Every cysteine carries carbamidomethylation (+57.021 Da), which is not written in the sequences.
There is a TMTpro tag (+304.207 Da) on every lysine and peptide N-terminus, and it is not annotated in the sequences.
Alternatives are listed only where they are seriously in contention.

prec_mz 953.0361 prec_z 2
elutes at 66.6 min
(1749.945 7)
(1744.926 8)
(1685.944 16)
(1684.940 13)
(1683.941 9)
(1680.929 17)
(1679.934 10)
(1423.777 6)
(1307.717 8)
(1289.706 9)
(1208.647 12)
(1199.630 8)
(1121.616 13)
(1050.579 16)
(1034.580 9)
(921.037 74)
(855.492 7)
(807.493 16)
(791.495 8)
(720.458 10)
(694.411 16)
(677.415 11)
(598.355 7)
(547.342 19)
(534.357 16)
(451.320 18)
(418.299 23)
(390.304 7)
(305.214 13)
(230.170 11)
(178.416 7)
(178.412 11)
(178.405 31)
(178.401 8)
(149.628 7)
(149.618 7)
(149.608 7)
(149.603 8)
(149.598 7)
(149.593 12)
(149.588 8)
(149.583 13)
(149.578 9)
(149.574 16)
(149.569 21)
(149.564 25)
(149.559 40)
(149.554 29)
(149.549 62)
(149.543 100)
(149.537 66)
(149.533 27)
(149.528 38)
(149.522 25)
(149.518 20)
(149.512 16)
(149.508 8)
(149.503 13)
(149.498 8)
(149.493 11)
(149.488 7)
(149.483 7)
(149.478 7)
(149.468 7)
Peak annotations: y_1+ +K 451.320 | y_2+ +M(ox) 598.355 | y_5+ +ASV 855.492 | b_1+ +I 418.299 | b_2+ +E 547.342 | b_3+ +F 694.411 | b_4+ +L 807.493 | b_6+ +NE 1050.579 | b_7+ +A 1121.616 | b_8+ +S 1208.647 | b_9+ +V 1307.717 | y_2-CH4SO+ 534.357 | y_4-CH4SO+ 720.458 | y_5-CH4SO+ 791.495 | y_7-CH4SO+ 1034.580 | y_10-CH4SO+ 1423.777 | b_9-H2O+ 1289.706 | a_1+ 390.304 | prec-CH4SO++ 921.037 | whole tag 305.214
Top candidate: IEFLNEASVM(ox)K, probability 99%
Modified residues: oxidation on M10 | Molecular formula: C73[13C]14H143N15[15N]4O25S | Calculated mass: 1904.0574 Da | Bond coverage: 9 of 10

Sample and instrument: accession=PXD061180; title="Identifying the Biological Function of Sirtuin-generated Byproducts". Derived from Homo sapiens. Sample conditions: strain: HCT116; material: cell lysate; extract: soluble fraction after 48-58 °C heat gradient; multiplexed treatments: water control, O-acetyl-ADP-ribose, ADP-ribose, nicotinamide, NAD, AMP (1 mM each). Peptides were generated by digestion with trypsin. The measurements used Orbitrap Fusion Lumos as the mass spectrometer and HCD for fragmentation.